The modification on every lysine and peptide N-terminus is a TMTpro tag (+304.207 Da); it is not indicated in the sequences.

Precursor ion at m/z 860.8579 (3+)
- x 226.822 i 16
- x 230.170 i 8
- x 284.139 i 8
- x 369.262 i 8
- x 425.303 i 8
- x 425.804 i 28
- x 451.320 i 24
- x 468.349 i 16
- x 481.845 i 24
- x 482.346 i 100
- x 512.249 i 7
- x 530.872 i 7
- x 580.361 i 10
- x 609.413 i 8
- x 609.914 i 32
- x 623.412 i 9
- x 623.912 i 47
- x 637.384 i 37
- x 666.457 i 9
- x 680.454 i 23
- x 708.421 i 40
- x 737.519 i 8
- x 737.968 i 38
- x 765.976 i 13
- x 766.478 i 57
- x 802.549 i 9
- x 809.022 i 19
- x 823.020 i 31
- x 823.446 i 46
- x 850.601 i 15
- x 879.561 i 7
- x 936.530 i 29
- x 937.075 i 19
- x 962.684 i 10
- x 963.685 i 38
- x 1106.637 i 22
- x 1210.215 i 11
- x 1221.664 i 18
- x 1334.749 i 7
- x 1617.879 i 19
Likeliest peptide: KLLPWIDGLLDAGEK [0.99]
PTMs: only the fixed ones | Elemental formula: C102[13C]21H201N21[15N]6O31 | Calculated monoisotopic mass: 2579.5508 Da | Precursor mass error: +0.4 ppm | Share of listed intensity explained: 78% | Observed mass: 2579.552 Da | Order not shown by the fragments: none
Matched peaks: internal PW 284.139, b1++ 369.262, b2++ 425.804, y1 451.320, b3++ 482.346, internal PWID 512.249, b4++ 530.872, y2 580.361, b5++ 623.912, y3 637.384, b6++ 680.454, y4 708.421, b1 737.519, b7++ 737.968, b8++ 766.478, b9++ 823.020, y5 823.446, b2 850.601, b10++ 879.561, y6 936.530, b11++ 937.075, b3 963.685, y8 1106.637, y9 1221.664, y10 1334.749, y12 1617.879

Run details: The digestion used trypsin. Acquisition was done on Orbitrap Fusion Lumos.